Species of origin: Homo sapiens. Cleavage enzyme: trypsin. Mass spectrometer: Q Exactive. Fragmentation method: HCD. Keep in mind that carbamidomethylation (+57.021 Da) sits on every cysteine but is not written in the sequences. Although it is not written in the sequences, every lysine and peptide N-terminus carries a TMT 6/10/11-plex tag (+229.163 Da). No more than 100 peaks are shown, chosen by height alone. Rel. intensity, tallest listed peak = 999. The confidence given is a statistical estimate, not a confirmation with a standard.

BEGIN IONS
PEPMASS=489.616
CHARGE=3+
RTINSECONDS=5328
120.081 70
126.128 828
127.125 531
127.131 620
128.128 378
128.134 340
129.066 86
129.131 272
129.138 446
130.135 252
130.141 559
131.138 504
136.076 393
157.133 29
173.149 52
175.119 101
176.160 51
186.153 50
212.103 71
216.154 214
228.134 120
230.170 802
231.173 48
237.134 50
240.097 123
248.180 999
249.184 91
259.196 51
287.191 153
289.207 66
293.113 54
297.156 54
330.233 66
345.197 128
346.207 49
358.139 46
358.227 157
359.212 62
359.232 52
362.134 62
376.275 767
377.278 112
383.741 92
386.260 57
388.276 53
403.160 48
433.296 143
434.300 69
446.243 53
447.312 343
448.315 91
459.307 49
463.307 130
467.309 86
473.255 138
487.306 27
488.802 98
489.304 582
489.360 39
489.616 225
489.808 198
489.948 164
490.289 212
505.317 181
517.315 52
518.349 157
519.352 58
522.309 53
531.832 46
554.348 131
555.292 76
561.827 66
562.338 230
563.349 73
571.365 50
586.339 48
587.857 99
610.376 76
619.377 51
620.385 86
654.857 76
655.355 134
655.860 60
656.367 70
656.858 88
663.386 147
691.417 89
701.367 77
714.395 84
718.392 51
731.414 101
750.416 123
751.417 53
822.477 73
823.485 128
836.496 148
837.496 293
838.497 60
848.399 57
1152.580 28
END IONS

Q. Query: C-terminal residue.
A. It is lysine (K).

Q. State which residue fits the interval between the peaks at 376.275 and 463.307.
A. The two peaks differ by 87.032; this matches serine (S), residue mass 87.032.

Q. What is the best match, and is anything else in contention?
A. DQIDRFSK
How sure: 99%

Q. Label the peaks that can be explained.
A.
376.28	y1 +K
463.31	y2 +S
610.38	y3 +F
383.74	y4++ +R
561.83	y7++ +QID
345.20	b1 +D
473.26	b2 +Q
586.34	b3 +I
701.37	b4 +D
489.62	precursor+++
120.08	immonium F
230.17	tag ion
126.13	tag reporter
127.13	tag reporter
127.13	tag reporter
128.13	tag reporter
128.13	tag reporter
129.13	tag reporter
129.14	tag reporter
130.14	tag reporter
130.14	tag reporter
131.14	tag reporter
231.17	tag ion isotope
377.28	y1 isotope
489.95	precursor+++ isotope

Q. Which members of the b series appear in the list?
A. b1, b2, b3 and b4.